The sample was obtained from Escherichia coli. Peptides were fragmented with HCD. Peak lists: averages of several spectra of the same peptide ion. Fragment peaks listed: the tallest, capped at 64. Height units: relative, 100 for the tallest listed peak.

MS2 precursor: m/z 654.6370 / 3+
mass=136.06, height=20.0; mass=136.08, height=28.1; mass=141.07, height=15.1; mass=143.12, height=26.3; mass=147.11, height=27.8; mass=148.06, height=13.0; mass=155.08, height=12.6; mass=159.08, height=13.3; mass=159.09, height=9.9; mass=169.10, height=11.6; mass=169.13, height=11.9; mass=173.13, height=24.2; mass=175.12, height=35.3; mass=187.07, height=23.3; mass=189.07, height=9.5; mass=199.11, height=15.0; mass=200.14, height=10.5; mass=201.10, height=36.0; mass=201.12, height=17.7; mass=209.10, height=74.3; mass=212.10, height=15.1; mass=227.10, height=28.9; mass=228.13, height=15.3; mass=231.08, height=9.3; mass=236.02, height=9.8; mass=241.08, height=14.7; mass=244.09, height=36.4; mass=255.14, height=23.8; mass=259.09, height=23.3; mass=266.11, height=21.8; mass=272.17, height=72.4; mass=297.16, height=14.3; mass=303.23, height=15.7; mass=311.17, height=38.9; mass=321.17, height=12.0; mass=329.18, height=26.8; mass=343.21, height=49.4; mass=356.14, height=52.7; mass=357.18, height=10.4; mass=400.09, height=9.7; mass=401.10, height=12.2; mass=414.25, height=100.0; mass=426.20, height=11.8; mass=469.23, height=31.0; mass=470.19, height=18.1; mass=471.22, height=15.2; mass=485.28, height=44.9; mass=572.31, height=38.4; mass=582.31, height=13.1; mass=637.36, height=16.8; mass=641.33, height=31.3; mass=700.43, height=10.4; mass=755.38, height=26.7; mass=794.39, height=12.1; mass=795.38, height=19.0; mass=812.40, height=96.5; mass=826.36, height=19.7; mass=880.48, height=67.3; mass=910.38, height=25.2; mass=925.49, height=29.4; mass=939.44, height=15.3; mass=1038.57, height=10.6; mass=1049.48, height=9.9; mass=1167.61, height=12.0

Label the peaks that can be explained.
ion	m/z
y1	175.12
y2	272.17
y3	343.21
y4	414.25
y5	485.28
y6	572.31
y9	910.38
b2	187.07
b3	244.09
b4	357.18
b5	471.22
b8	826.36
b9	939.44
y2-NH3	255.14
y7-H3PO4	641.33
y7-H3PO4++	321.17
y8-H3PO4	755.38
y9-H3PO4	812.40
y10-H3PO4	925.49
y11-H3PO4	1038.57
y12-H3PO4	1167.61
a2	159.08
a4	329.18
int. AP	169.10
int. PE-CO	199.11
int. IN-CO	200.14
int. NP	212.10
int. PE	227.10
int. IN	228.13
int. EE-H2O	241.08
int. EE	259.09
int. AAAP	311.17
int. PEE	356.14
int. PEEL	469.23
int. NPEE	470.19
int. PEELL	582.31

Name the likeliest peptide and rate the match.
ADGINPEELLGNS(ph)SAAAPR
How sure: 0.95

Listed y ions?
y1, y2, y3, y4, y5, y6 and y9.

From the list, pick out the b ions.
b2, b3, b4, b5, b8 and b9.

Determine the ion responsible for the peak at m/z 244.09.
The annotation at m/z 244.09 is b3, which stands for the first 3 residues (ADG), charge 1+.